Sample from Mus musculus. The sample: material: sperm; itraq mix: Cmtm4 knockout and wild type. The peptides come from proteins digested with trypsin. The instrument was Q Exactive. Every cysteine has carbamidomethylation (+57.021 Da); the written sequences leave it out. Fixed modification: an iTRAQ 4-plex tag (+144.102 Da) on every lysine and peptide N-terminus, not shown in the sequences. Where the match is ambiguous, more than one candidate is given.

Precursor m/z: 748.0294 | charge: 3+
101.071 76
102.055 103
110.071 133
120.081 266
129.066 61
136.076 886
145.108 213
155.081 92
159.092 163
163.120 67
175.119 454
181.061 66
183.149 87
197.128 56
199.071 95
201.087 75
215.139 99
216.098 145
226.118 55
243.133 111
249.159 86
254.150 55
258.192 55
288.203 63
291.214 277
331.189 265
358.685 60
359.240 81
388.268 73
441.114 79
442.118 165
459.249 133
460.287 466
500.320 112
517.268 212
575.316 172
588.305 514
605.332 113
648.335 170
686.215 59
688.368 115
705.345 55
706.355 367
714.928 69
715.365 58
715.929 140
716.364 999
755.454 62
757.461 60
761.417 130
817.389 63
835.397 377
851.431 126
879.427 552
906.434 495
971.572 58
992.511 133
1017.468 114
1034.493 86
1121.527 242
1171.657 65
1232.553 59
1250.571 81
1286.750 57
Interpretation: WWAQYLESQAEMDTALR, probability 99%
Matched intensity: 71% | Backbone bonds with an ion: 16 of 16
What each peak is: 175.119 y1, 288.203 y2, 359.240 y3, 460.287 y4, 575.316 y5, 706.355 y6, 835.397 y7, 906.434 y8, 1034.493 y9, 1121.527 y10, 1250.571 y11, 331.189 b1, 517.268 b2, 588.305 b3, 716.364 b4, 879.427 b5, 992.511 b6, 817.389 y7-H2O, 1017.468 y9-NH3, 1232.553 y11-H2O, 688.368 a4, 851.431 a5, 201.087 internal AE, 215.139 internal LE-CO, 216.098 internal SQ, 243.133 internal LE, 101.071 Imm-Q, 102.055 Imm-E, 136.076 Imm-Y, 159.092 Imm-W, 145.108 whole tag